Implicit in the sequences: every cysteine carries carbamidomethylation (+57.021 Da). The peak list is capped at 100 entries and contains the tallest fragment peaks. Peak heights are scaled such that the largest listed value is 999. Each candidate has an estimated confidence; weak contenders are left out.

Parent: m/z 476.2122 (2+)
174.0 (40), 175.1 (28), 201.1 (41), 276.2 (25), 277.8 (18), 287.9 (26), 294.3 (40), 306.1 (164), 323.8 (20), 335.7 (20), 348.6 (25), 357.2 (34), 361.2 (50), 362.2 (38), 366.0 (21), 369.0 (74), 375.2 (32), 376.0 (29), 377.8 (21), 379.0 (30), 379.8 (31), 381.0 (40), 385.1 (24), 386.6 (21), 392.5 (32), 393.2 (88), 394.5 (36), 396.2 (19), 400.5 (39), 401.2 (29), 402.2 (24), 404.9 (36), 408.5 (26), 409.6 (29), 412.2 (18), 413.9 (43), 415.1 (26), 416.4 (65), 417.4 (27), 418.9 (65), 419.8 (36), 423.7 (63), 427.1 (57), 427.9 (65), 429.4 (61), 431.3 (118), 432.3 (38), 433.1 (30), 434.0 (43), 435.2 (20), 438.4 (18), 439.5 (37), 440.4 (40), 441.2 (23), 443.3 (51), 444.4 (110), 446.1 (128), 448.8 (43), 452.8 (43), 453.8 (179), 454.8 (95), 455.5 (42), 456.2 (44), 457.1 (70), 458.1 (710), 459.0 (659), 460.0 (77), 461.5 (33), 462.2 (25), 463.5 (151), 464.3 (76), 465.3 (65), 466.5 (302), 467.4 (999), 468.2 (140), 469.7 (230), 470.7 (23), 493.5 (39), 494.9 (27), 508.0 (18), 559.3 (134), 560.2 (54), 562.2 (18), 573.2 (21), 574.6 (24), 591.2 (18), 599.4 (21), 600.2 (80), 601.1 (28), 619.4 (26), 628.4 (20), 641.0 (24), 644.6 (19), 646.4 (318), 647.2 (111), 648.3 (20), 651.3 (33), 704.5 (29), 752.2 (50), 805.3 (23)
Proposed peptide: SW(+31.99)SPTGER (confidence 85%); or other (confidence 15%)
PTMs: dioxidation on W2; Mass error: +0.5 ppm; Backbone bonds with an ion: 3 of 7; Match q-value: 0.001; Organism: Homo sapiens; Observed mass: 950.410 Da
Fragment matches:
467.4	prec-H2O^2+
646.4	y6
306.1	b2
559.3	y5
647.2	y6 iso1
393.2	b3
560.2	y5 iso1
361.2	y3
375.2	b3-H2O
591.2	b5

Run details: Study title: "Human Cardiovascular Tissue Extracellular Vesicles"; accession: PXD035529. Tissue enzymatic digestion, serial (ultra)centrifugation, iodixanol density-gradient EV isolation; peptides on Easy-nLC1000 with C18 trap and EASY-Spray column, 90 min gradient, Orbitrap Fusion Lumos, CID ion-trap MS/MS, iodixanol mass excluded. Sample conditions: organism: Homo sapiens; material: aortic valve tissue extracellular vesicles. Cleavage enzyme: trypsin. The instrument in this experiment was Orbitrap Fusion Lumos; ions were fragmented by CID. Fragment masses are of low resolution, good to about 0.5 m/z.